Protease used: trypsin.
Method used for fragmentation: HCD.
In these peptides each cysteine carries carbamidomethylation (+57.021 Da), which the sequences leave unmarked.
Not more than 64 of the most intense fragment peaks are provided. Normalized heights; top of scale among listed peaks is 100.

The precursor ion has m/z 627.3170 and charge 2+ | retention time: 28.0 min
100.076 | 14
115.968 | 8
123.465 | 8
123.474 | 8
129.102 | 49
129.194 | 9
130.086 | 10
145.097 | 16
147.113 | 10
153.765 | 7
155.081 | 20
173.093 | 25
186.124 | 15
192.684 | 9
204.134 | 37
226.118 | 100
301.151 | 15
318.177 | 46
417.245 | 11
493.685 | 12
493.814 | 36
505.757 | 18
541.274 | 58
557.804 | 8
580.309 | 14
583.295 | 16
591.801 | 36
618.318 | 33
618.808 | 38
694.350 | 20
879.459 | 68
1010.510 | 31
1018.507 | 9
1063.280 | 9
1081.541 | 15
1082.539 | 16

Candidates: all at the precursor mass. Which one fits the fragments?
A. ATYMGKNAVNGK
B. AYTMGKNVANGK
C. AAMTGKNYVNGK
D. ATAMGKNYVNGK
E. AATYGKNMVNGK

Candidate D, ATAMGKNYVNGK.

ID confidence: firm
Fragment annotation: {"226.118": "b3-18", "879.459": "y8", "541.274": "y10^2", "129.102": "y1-18", "318.177": "y3", "618.808": "parent-17^2", "204.134": "y2", "591.801": "y11^2", "618.318": "parent-18^2", "1010.510": "y9", "173.093": "b2", "155.081": "b2-18", "694.350": "y6", "505.757": "y9^2", "583.295": "y11-17^2", "1082.539": "y10+i", "145.097": "a2", "1081.541": "y10", "186.124": "y2-18", "301.151": "y3-17", "580.309": "y5", "417.245": "y4", "130.086": "y1-17", "147.113": "y1"}